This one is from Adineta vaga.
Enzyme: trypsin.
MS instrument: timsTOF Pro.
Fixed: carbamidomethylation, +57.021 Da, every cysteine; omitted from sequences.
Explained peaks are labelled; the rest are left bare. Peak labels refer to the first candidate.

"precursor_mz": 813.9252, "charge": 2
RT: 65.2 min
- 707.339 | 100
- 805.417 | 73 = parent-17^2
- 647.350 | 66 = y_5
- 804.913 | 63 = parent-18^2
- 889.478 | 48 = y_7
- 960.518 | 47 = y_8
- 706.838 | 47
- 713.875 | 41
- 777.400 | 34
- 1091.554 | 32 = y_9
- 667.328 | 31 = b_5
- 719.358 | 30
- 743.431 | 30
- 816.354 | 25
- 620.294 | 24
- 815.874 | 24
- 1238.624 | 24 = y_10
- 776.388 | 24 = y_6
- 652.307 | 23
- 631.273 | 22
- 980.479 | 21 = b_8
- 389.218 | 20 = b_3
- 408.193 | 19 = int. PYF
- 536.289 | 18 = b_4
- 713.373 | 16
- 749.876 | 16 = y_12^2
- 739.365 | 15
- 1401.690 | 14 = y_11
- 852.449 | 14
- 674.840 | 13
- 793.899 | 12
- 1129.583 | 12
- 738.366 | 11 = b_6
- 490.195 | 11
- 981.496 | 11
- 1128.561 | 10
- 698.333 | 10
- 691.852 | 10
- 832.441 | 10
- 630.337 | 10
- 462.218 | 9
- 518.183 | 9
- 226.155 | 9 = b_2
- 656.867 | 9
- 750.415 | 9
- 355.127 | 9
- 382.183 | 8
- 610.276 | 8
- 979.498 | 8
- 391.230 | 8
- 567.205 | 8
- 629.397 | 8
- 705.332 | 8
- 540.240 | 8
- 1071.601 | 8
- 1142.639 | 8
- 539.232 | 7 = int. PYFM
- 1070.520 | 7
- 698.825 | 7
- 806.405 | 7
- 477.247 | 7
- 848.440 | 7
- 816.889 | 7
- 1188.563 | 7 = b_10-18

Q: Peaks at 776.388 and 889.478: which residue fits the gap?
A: The peaks are 113.090 apart, matching leucine or isoleucine (L/I) with residue mass 113.084.

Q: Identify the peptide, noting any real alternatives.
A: KPYFMAIEPEFVR (almost certain, 99%)

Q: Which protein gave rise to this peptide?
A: Carboxylesterase type B domain-containing protein (XAT740_LOCUS3297, A0A813TFM7, Adineta ricciae), residues 803 to 815; number of other genes with the same peptide: 7.

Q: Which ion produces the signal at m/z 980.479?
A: For m/z 980.479, the assignment is b_8: the first 8 residues (KPYFMAIE), charge 1+.

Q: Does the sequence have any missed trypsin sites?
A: No.